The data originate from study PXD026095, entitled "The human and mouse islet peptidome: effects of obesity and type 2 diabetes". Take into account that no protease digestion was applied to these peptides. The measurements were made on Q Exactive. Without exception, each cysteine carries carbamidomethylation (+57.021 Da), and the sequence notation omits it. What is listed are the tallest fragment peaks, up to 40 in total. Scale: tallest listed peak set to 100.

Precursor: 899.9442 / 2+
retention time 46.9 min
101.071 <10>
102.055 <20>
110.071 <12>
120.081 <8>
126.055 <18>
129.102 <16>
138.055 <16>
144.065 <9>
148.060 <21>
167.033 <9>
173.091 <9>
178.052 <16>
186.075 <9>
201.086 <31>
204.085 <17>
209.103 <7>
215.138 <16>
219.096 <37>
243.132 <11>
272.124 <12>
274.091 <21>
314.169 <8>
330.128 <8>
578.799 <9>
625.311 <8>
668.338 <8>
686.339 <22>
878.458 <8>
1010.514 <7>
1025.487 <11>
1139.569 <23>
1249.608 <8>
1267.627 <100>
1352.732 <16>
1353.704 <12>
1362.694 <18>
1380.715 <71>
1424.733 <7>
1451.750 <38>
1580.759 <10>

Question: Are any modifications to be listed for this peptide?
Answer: No, nothing to report.

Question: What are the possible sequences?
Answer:
#1 ELSAERPLNEQIAEAE (confidence 99%)

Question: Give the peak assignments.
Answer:
101.071	Q immonium
102.055	a1
148.060	y1
201.086	y2-H2O
215.138	a2
219.096	y2
243.132	b2
272.124	internal AEA
314.169	internal IAE
330.128	y3-H2O
625.311	b11-H2O++
668.338	b6-H2O
686.339	b6
878.458	b8-H2O
1010.514	b9
1139.569	b10
1249.608	b11-H2O
1267.627	b11
1362.694	b12-H2O
1380.715	b12
1451.750	b13

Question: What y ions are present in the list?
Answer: y1 and y2.

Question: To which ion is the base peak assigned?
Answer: At m/z 1267.627 the ion is b11, which denotes the first 11 residues (ELSAERPLNEQ), charge 1+.

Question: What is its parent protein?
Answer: Secretogranin-3 (SCG3, Q8WXD2, Homo sapiens), residues 35 to 50 (other genes whose proteins hold it: 1).

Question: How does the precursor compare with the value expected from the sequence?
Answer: Using the theoretical m/z of 899.9445, one obtains an error of -0.3 ppm.